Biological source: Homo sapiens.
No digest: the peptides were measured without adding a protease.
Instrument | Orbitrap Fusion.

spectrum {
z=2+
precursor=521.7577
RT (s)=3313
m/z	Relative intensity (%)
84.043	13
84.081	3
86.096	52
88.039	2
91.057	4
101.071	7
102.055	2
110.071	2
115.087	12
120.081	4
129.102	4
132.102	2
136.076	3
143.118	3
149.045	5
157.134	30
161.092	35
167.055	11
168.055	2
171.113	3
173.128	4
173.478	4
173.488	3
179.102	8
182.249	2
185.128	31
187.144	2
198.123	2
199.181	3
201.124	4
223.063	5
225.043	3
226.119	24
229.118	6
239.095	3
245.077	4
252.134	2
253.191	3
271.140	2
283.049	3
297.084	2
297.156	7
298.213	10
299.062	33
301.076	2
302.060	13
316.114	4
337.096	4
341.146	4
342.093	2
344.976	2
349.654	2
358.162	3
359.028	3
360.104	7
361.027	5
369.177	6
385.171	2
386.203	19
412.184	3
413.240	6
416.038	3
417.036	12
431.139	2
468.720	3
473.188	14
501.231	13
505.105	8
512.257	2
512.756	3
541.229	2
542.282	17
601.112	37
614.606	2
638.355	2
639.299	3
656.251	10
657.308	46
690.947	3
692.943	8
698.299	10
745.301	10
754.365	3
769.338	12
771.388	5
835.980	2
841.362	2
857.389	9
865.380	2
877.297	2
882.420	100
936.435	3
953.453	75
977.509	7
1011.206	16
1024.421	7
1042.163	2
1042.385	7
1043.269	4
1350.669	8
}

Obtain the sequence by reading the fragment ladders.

Precursor: m/z 521.7577; charge: 2+; neutral mass: 1041.501 Da.

y series read C-terminus first; origin at water plus a proton (19.018):
y2 161.092: +142.074 = a mass that would fit A + A
y4 386.203: +225.111 = possibly P + Q
y5 501.231: +115.028 = D
y7 745.301: +244.070 = possibly D + E, or M(+15.99) + P
Gap between the last y ion and the whole peptide (MH+): 297.21 = residues not identified by this step

We read the b series from the N-terminus, starting from a proton (1.007):
b2 185.128: +184.121 = possibly A + L/I
b3 298.213: +113.085 = L/I
b4 413.240: +115.027 = D
b5 542.282: +129.042 = E
b6 657.308: +115.026 = D
b7 754.365: +97.057 = P
b8 882.420: +128.055 = Q
b9 953.453: +71.033 = A
Remainder from the last b ion to MH+ minus water: 71.04 = A

Sequence with mass gaps: <184.121>LDEDPQAA. I and L are not distinguished.

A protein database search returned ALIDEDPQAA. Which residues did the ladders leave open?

The gap of 184.121 is AL, calculated 184.121.
Total: 1041.498 Da calculated, 1041.501 Da from the precursor.

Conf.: 0.99
Assigned peaks:
* 882.420 = b8
* 953.453 = b9
* 86.096 = imm L/I
* 657.308 = b6
* 161.092 = y2
* 185.128 = b2
* 157.134 = a2
* 226.119 = internal PQ
* 386.203 = y4
* 542.282 = b5
* 473.188 = internal IDED
* 84.043 = imm E-H2O
* 501.231 = y5
* 745.301 = y7
* 298.213 = b3
* 297.156 = internal PQA
* 360.104 = internal DED
* 101.071 = imm Q
* 229.118 = internal ID
* 369.177 = y4-NH3
* 413.240 = b4
* 341.146 = internal DPQ
* 245.077 = internal DE
* 201.124 = internal ID-CO
* 512.756 = parent-H2O++
* 358.162 = internal IDE
* 639.299 = b6-H2O
* 412.184 = internal DPQA
* 936.435 = b9-NH3
* 754.365 = b7
* 342.093 = internal DED-H2O
* 198.123 = internal PQ-CO
* 271.140 = y3-H2O
* 841.362 = y8-NH3
* 88.039 = imm D
* 102.055 = imm E